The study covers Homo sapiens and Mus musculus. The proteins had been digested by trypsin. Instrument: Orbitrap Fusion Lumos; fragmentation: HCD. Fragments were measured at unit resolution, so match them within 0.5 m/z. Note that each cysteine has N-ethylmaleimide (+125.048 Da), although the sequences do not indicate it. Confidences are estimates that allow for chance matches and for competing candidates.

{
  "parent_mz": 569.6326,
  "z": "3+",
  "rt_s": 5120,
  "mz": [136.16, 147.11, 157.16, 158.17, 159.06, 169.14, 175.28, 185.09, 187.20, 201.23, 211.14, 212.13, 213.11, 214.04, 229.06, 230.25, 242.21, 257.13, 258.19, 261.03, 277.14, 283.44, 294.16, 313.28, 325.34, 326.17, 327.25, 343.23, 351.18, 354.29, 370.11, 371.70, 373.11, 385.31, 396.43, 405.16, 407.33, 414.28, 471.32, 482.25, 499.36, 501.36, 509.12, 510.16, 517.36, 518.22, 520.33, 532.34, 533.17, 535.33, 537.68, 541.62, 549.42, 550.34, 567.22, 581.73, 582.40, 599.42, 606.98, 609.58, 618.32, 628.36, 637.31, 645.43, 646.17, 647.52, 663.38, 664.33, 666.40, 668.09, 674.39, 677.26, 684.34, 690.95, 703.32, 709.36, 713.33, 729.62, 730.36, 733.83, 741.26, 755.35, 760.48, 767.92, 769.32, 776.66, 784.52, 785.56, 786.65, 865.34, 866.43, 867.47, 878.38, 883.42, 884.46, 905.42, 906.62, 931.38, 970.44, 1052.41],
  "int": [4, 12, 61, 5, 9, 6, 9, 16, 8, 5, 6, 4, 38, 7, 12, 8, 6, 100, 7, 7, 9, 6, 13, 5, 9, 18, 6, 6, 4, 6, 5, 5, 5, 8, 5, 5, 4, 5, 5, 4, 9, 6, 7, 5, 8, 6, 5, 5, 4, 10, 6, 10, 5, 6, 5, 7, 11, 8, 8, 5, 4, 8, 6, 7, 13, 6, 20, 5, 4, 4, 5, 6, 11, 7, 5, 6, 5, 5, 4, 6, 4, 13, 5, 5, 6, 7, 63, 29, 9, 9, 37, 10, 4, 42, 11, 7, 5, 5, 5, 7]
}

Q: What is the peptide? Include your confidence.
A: AIQTLQM(+15.99)ELQQIM(+15.99)K [99%]

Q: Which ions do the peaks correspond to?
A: 147.11: y1 | 294.16: y2 | 407.33: y3 | 535.33: y4 | 663.38: y5 | 905.42: y7 | 185.09: b2 | 313.28: b3 | 414.28: b4 | 931.38: b8 | 277.14: y2-NH3 | 517.36: y4-H2O | 157.16: a2 | 499.36: a5 | 664.33: y5 13C

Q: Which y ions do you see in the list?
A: y1, y2, y3, y4, y5 and y7.

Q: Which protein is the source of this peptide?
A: Glutamine--fructose-6-phosphate aminotransferase [isomerizing] 2 (GFPT2, O94808, Homo sapiens), residues 306 to 319 (not unique: other genes encoding it, 1).

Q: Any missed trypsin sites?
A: None.

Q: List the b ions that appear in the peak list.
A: b2, b3, b4 and b8.